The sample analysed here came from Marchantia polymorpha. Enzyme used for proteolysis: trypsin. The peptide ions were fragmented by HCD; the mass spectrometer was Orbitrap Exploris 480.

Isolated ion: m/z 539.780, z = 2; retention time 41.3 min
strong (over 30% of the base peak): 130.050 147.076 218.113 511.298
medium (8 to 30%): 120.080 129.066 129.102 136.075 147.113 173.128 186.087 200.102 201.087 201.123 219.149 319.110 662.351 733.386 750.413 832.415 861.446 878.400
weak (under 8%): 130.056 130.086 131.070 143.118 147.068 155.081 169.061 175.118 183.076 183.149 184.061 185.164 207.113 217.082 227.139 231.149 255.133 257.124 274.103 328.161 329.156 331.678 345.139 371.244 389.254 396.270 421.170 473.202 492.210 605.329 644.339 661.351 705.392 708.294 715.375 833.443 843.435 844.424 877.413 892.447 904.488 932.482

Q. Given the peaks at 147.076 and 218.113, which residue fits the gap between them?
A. Spacing 71.037 -> alanine (A), residue mass 71.037.

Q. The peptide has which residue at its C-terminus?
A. Q = glutamine.

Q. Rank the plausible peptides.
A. KLFSEGAQAQ, very high, 99%

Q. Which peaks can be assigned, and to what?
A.
  147.076 y1
  218.113 y2
  389.254 b3
  605.329 b5
  662.351 b6
  331.678 b6²⁺
  733.386 b7
  861.446 b8
  932.482 b9
  129.066 y1-H2O
  130.050 y1-NH3
  200.102 y2-H2O
  201.087 y2-NH3
  328.161 y3-H2O
  371.244 b3-H2O
  644.339 b6-H2O
  715.375 b7-H2O
  843.435 b8-H2O
  844.424 b8-NH3
  705.392 a7
  904.488 a9
  217.082 SE internal
  257.124 GAQ internal
  274.103 SEG internal
  345.139 SEGA internal
  421.170 FSEG internal
  120.080 imm(F)

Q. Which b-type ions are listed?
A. b3, b5, b6, b7, b8 and b9.

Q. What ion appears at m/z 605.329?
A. m/z 605.329 is identified as b5, representing the first 5 residues (KLFSE), charge 1+.